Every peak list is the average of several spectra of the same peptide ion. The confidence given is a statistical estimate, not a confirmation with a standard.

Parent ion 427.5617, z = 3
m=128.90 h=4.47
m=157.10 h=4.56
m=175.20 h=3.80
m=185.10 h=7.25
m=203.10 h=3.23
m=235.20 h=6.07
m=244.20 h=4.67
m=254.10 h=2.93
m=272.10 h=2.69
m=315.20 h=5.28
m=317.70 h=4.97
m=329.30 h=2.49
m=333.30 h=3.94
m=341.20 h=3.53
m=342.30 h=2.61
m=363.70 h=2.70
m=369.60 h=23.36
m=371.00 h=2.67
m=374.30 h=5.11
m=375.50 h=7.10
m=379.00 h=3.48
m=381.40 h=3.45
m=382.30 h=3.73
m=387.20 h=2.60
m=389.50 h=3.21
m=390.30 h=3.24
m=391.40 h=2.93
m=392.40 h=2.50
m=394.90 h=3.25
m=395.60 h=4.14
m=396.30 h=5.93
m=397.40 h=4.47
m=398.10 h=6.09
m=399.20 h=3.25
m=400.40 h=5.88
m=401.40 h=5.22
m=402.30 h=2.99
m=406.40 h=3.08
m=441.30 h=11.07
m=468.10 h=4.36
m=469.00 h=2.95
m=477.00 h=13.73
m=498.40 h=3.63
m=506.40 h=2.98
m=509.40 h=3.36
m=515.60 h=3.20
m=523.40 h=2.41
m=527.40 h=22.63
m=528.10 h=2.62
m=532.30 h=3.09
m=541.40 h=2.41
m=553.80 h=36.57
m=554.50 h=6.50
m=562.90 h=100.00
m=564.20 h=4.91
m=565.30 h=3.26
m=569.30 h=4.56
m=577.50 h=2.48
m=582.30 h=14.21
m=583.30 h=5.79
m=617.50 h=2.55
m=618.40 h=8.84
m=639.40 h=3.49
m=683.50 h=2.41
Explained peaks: 175.20 y1 +R; 441.30 y8++; 477.00 y9++ +A; 527.40 y10++ +T; 562.90 y11++ +A; 329.30 b4; 553.80 b12++; 582.30 b7-H2O; 583.30 b7-H2O 13C
Interpretation: GVATASLQHPSGR
Estimated confidence: high
Mods: none
Protein: Inositol phosphosphingolipids phospholipase C (css1, O74369)
Position in protein: 117-129
Order not fixed by the main ion series: G1-V2, S6-G12

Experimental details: The sample was taken from Schizosaccharomyces pombe. Peptides were fragmented with CID. Fragments were measured at unit resolution, so match them within 0.5 m/z.